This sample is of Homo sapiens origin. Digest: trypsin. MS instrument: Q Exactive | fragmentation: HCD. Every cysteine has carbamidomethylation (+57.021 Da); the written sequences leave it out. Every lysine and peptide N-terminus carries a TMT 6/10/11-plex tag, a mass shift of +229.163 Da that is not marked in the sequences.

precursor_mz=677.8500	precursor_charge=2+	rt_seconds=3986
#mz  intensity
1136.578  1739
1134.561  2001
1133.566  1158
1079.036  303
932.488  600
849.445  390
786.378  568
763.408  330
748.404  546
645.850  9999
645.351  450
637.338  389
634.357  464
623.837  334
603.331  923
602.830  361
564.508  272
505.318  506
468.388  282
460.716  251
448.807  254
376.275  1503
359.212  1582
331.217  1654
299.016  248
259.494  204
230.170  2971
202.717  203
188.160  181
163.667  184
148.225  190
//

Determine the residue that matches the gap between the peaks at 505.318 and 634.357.
That is a gap of 129.039, so it matches glutamate (E) (residue mass 129.043).

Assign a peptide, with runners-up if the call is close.
EM[Oxidation]TNEEK (very strong)

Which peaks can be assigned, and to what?
y1: 376.275
y2: 505.318
y3: 634.357
y4: 748.404
y5: 849.445
b1: 359.212
y6-CH4SO: 932.488
b5-CH4SO: 786.378
a1: 331.217
precursor-CH4SO^2+: 645.850
whole tag: 230.170

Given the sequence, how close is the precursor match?
Error +0.2 ppm vs. calculated m/z 677.8499.